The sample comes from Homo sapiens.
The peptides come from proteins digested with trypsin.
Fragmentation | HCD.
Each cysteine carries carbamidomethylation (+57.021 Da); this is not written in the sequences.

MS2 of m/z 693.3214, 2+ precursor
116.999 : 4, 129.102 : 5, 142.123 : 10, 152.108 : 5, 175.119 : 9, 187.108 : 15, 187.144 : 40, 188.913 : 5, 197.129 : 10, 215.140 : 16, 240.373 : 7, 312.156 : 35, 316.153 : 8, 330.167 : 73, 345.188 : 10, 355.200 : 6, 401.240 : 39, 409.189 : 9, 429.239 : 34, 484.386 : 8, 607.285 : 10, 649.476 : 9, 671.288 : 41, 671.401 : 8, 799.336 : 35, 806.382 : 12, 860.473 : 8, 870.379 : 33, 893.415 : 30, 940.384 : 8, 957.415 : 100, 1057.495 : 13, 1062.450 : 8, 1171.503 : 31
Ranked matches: {"LTDVSAQDFSM(+15.99)R": 0.99}
Monoisotopic mass: 1384.6293 Da; Error: -0.7 ppm; Explained intensity: 86%; From protein: Spermatogenesis-associated protein 19, mitochondrial (SPATA19, Q7Z5L4); Location: 150-161; Species: Homo sapiens; Residues whose order the peaks leave open: L1-T2, D8-F9, S10-M11
Fragment annotation:
| m/z | ion |
|---|---|
| 175.119 | y1 |
| 187.108 | internal VS |
| 187.144 | a2 |
| 197.129 | b2-H2O |
| 215.140 | b2 |
| 312.156 | b3-H2O |
| 316.153 | internal TDV |
| 330.167 | b3 |
| 345.188 | y3-CH4SO |
| 401.240 | a4 |
| 409.189 | y3 |
| 429.239 | b4 |
| 607.285 | y5-CH4SO |
| 671.288 | y5 |
| 799.336 | y6 |
| 806.382 | y7-CH4SO |
| 870.379 | y7 |
| 893.415 | y8-CH4SO |
| 940.384 | y8-NH3 |
| 957.415 | y8 |
| 1171.503 | y10 |